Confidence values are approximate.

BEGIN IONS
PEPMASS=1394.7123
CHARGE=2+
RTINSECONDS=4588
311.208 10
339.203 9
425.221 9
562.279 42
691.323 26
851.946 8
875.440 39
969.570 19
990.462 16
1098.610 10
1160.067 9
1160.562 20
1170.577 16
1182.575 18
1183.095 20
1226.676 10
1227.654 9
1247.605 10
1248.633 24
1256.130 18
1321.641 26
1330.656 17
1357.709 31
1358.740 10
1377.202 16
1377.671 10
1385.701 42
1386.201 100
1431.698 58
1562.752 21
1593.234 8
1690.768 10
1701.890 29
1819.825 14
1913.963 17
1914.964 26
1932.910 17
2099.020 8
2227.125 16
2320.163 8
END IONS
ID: VGTVIGSNKLEQMPSKEDAIEHFMK, 0.99
Mods: none; Formula: C121H198N32O39S2; Precursor mass error: +5.9 ppm; Intensity explained: 77%; Protein match: Poly [ADP-ribose] polymerase 1 (PARP1, P09874); Position in protein: 592-616; Protein's organism: Homo sapiens; Measured neutral mass: 2787.410 Da
Peak labels: 1386.20: p-NH3++, 1431.70: y12+, 1385.70: p-H2O++, 562.28: y4+, 875.44: y7+, 1357.71: b13+, 1914.96: b18+ isotope, 691.32: y5+, 1321.64: b24++, 1562.75: y13+, 1160.56: y20++ isotope, 969.57: b10+, 1256.13: b23++, 1182.58: b22++, 1913.96: b18+, 1932.91: y16+, 990.46: y8+, 2227.13: b21+, 1819.83: y15+, 1098.61: b11+, 1690.77: y14+, 1226.68: b12+, 1247.61: y10+, 1160.07: y20++, 339.20: b4-H2O+, 425.22: y3+

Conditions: Taxon: Homo sapiens. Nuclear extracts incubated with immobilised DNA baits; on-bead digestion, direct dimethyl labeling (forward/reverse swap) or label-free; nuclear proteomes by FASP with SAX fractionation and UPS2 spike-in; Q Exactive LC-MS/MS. Experimental condition: method: label-free. Enzymatic digestion was performed using trypsin. Fragmentation was carried out by HCD.